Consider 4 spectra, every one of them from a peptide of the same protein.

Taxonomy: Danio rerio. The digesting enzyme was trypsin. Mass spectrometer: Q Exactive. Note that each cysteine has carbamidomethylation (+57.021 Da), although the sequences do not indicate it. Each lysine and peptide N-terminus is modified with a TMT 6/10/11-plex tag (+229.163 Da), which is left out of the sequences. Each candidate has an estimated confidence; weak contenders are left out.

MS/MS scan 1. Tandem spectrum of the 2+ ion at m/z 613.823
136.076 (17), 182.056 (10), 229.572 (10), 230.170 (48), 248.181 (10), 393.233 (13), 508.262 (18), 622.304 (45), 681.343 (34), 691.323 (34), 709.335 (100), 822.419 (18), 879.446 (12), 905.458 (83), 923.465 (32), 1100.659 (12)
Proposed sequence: YDNSLTVVS (0.99)
Ion assignments:
ion	m/z
Y immonium	136.08
intact tag	230.17
b1	393.23
b2	508.26
b3	622.30
a4	681.34
b4-H2O	691.32
b4	709.34
b5	822.42
b6-H2O	905.46
b6	923.47

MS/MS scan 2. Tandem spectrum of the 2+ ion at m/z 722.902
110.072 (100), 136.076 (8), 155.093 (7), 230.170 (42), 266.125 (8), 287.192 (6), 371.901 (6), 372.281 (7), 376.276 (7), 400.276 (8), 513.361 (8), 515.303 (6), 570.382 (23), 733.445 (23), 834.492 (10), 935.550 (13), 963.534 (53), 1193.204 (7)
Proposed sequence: GILGYTEHQVV (0.99)
Ion assignments:
ion	m/z
H immonium	110.07
Y immonium	136.08
intact tag	230.17
internal HQ	266.13
b1	287.19
a2	372.28
b2	400.28
b3	513.36
b4	570.38
b5	733.45
b6	834.49
b7	963.53

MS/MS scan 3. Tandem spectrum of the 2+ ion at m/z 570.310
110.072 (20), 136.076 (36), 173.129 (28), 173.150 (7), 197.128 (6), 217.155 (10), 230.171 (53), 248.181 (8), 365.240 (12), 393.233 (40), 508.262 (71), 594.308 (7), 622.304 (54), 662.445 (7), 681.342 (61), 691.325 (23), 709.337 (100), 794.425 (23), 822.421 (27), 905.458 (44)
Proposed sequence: YDNSLTVV (0.99)
Ion assignments:
ion	m/z
Y immonium	136.08
y2	217.16
intact tag	230.17
a1	365.24
b1	393.23
b2	508.26
a3	594.31
b3	622.30
a4	681.34
b4-H2O	691.33
b4	709.34
a5	794.43
b5	822.42
b6-H2O	905.46

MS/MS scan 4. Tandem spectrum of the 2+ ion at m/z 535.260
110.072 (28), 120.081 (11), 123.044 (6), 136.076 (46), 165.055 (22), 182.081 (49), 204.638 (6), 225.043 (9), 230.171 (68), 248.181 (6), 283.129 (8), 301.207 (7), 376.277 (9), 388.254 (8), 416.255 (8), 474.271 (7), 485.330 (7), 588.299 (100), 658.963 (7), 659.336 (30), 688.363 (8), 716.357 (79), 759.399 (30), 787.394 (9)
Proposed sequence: WGDAGATY (0.99)
Ion assignments:
ion	m/z
Y immonium	136.08
y1	182.08
intact tag	230.17
y2	283.13
a1	388.25
b1	416.26
b3	588.30
b4	659.34
a5	688.36
b5	716.36
a6	759.40
b6	787.39

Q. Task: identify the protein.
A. Glyceraldehyde-3-phosphate dehydrogenase (gapdh, Q5XJ10).

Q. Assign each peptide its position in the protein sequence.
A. WGDAGATY (85-92), YDNSLTVV (138-145), YDNSLTVVS (138-146), GILGYTEHQVV (270-280).

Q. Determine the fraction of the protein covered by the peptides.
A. 28 out of 333 residues (8%).